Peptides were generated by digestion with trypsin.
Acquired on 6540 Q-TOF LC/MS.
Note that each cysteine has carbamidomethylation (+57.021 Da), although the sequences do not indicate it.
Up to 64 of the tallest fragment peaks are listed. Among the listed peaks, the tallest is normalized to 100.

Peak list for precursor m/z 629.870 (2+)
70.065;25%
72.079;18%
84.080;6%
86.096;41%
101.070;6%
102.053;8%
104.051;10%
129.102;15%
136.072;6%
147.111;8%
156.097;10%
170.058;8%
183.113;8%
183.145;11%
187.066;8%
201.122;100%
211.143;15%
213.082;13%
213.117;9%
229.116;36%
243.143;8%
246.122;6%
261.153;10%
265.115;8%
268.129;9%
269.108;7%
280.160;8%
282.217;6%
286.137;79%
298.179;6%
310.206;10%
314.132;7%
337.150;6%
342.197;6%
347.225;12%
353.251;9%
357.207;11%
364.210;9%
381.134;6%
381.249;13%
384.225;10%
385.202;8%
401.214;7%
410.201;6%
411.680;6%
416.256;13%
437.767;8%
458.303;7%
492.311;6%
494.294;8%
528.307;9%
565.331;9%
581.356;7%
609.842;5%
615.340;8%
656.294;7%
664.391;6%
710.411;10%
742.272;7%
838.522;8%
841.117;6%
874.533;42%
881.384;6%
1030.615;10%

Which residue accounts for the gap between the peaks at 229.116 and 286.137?
The match is glycine (G): gap 57.021, residue mass 57.021.

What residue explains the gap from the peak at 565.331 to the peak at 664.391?
A residue mass of 99.068, that of valine (V), matches the observed gap of 99.060.

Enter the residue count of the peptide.
12 residues long.

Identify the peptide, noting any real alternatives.
#1 DIGVPLVAFSLK (firm)

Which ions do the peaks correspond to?
y1 (147.111) | y3 (347.225) | y4 (494.294) | y5 (565.331) | y6 (664.391) | y8 (874.533) | y8²⁺ (437.767) | y10 (1030.615) | b2 (229.116) | b3 (286.137) | b4 (385.202) | y1-H2O (129.102) | b3-H2O (268.129) | a2 (201.122) | a4 (357.207) | int PL-CO (183.145) | int PL (211.143) | int PLVA (381.249) | int PLVAFS (615.340) | immonium P (70.065) | immonium V (72.079) | immonium K-NH3 (84.080) | immonium L/I (86.096)

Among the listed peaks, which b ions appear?
b2, b3 and b4.

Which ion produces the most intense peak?
m/z 201.122: a2, the first 2 residues (DI), charge 1+, minus CO.

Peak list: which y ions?
y1, y3, y4, y5, y6, y8 and y10.